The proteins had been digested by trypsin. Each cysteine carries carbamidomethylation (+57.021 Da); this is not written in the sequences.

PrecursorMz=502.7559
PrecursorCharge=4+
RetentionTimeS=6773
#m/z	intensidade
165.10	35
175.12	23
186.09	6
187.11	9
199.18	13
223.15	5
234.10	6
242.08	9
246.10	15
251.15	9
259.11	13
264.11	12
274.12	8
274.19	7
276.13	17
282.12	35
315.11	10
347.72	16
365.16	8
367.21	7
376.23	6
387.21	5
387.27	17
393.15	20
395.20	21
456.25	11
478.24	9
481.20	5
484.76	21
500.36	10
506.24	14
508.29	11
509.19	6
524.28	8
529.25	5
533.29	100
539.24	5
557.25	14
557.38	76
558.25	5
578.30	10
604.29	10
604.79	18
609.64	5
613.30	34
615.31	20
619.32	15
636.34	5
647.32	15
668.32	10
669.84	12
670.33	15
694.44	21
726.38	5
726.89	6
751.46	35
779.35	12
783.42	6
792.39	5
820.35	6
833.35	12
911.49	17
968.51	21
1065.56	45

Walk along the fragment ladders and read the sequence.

The precursor ion (m/z 502.7559, charge 4+) has a neutral mass of 2006.994 Da.

From a start of water plus a proton (19.018), the y ions read from the C-terminal end:
y1 175.12: +156.10 = R
y2 274.19: +99.07 = V
y3 387.27: +113.08 = L/I
y4 500.36: +113.09 = L/I
y5 557.38: +57.02 = G
y6 694.44: +137.06 = H
y7 751.46: +57.02 = G
y8 911.49: +160.03 = C(+57.02)
y9 968.51: +57.02 = G
y10 1065.56: +97.05 = P
What remains between the final y ion and the whole peptide (MH+)? 942.44 = an unassigned stretch

In the b series, reading runs from the N-terminus and begins at a proton (1.007):
b2 276.13: +275.12 = a gap that may be F + Q, or K + M(+15.99) (this step gives no order)
b 557.25: +281.12 = an unassigned stretch
b 670.33: +113.08 = L/I
b 783.42: +113.09 = L/I

Across the two ladders, b 783.42 to the complement of y 1065.56: 160.03 = C(+57.02)

Result: {275.12}{281.12}LLCPGCGHGLLVR, incomplete where a mass is shown. Any L could be I.

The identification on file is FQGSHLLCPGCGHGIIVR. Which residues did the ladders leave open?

275.12 Da is FQ, whose residues add up to 275.127.
281.12 Da is GSH, whose residues add up to 281.112.
Total: 2006.993 Da calculated, 2006.994 Da from the precursor.

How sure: secure
Peak annotations: 175.12 -> y(1), 223.15 -> internal HL-CO, 251.15 -> internal HL, 259.11 -> b(2)-NH3, 264.11 -> internal GSH-H2O, 274.12 -> internal LC, 274.19 -> y(2), 276.13 -> b(2), 282.12 -> internal GSH, 315.11 -> internal CPG, 347.72 -> y(6)++, 376.23 -> y(7)++, 387.21 -> internal LLC, 387.27 -> y(3), 395.20 -> internal GSHL, 456.25 -> y(8)++, 484.76 -> y(9)++, 500.36 -> y(4), 509.19 -> internal PGCGH, 529.25 -> a(5), 533.29 -> y(10)++, 539.24 -> b(5)-H2O, 557.25 -> b(5), 557.38 -> y(5), 578.30 -> y(16)+++, 604.79 -> y(11)-NH3++, 613.30 -> y(11)++, 669.84 -> y(12)++, 670.33 -> b(6), 694.44 -> y(6), 726.38 -> y(13)++, 726.89 -> y(13)++ M+1, 751.46 -> y(7), 783.42 -> b(7), 911.49 -> y(8), 968.51 -> y(9), 1065.56 -> y(10)